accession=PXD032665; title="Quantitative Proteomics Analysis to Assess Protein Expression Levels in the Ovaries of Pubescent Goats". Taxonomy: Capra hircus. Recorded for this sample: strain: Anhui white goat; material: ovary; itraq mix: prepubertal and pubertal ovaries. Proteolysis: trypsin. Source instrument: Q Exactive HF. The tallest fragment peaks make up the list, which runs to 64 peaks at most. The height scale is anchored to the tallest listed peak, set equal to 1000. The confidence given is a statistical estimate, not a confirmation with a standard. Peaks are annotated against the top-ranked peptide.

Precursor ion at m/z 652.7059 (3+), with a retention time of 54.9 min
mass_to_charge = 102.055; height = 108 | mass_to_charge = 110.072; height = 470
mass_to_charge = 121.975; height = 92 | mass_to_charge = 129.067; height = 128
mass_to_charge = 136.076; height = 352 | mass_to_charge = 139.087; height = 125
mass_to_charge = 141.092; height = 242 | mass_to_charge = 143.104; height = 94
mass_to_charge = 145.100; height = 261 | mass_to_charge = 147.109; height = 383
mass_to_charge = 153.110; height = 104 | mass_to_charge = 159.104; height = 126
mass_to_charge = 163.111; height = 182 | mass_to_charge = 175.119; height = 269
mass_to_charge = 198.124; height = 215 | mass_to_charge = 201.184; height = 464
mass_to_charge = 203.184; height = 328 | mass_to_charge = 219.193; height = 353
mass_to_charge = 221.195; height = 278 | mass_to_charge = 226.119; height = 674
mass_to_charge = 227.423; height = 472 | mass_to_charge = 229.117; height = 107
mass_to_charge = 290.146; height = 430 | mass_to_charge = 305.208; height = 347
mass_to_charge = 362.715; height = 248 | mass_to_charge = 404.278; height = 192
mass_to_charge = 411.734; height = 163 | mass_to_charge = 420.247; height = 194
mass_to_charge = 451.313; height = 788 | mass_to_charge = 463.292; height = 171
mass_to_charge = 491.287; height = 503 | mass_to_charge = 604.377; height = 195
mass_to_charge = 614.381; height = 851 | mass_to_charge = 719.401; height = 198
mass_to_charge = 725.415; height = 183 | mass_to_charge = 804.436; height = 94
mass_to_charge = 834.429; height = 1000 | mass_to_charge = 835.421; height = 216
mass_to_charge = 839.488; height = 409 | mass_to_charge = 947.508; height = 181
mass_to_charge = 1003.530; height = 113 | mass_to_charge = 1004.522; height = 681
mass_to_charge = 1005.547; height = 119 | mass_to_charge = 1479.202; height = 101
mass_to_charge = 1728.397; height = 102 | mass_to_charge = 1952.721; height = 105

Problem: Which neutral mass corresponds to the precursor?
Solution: In daltons, 1955.096, from (m/z − 1.00728) × 3.

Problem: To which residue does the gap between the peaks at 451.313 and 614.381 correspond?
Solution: The step is 163.068; tyrosine (Y) has residue mass 163.063 and matches it.

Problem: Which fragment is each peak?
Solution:
imm Y	136.076
internal PQ-CO	198.124
internal PQ	226.119
internal LD	229.117
y4-NH3(2+)	411.734
y4(2+)	420.247
y1	451.313
a1	463.292
b1	491.287
b2	604.377
y2	614.381
b3	719.401
y3-NH3	725.415
b4	834.429
y4	839.488
b5	947.508
b6	1004.522

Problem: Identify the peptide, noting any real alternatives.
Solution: [iTRAQ8plex]-WLDDIGLPQYK[iTRAQ8plex]
ID confidence: 99%
Alternative assignments: none

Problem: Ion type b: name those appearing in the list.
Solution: b1, b2, b3, b4, b5 and b6.